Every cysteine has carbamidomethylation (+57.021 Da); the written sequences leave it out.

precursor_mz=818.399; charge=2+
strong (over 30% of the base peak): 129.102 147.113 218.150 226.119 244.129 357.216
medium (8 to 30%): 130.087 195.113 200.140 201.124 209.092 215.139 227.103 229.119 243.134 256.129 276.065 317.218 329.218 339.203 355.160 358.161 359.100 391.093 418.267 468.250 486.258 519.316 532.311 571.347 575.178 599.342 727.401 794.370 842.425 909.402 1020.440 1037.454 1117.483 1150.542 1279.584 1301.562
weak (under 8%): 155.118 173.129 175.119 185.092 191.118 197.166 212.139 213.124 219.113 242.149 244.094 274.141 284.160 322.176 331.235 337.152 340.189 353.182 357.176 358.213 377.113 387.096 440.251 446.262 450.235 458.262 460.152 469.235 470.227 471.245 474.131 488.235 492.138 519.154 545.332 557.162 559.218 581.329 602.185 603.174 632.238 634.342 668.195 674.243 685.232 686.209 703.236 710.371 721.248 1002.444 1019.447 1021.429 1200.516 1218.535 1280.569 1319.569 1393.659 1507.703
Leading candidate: KDIELQDCDTTVAK (prob. 99%)
Modifications: only the fixed ones | Calculated mass: 1634.7822 Da | Intensity explained: 76% | Bond coverage: 13 of 13 | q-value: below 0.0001 | Source protein: Major fimbrial subunit (pmfA, Q04681) | Protein positions: 81-94 | Taxon: Proteus mirabilis | Stretches of unproven order: none
Assignments: 147.113: y1, 218.150: y2, 317.218: y3, 418.267: y4, 519.316: y5, 634.342: y6, 794.370: y7, 909.402: y8, 1037.454: y9, 1150.542: y10, 1279.584: y11, 1507.703: y13, 244.129: b2, 357.216: b3, 486.258: b4, 599.342: b5, 727.401: b6, 842.425: b7, 1002.444: b8, 1117.483: b9, 1218.535: b10, 1319.569: b11, 129.102: y1-H2O, 130.087: y1-NH3, 200.140: y2-H2O, 201.124: y2-NH3, 1019.447: y9-H2O, 1020.440: y9-NH3, 226.119: b2-H2O, 227.103: b2-NH3, 339.203: b3-H2O, 340.189: b3-NH3, 468.250: b4-H2O, 469.235: b4-NH3, 581.329: b5-H2O, 710.371: b6-NH3, 1200.516: b10-H2O, 1301.562: b11-H2O, 329.218: a3, 458.262: a4, 571.347: a5, 215.139: internal IE-CO, 229.119: internal DI, 242.149: internal LQ, 243.134: internal IE, 244.094: internal QD, 276.065: internal DC, 357.176: internal LQD, 358.161: internal DIE, 359.100: internal CDT-H2O, 377.113: internal CDT, 391.093: internal DCD, 471.245: internal DIEL, 492.138: internal DCDT, 519.154: internal QDCD

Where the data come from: The study's record names Candida albicans and Proteus mirabilis HI4320. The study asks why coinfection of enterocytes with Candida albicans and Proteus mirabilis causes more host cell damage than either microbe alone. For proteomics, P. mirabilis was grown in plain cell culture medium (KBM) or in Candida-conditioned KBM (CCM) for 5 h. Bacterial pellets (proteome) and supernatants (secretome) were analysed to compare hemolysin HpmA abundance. Experimental condition: strain: HI4320; medium: KBM cell culture medium; treatment: none (unconditioned medium); time: 5 h. Enzymatic digestion was performed using trypsin. The instrument used was Q Exactive HF.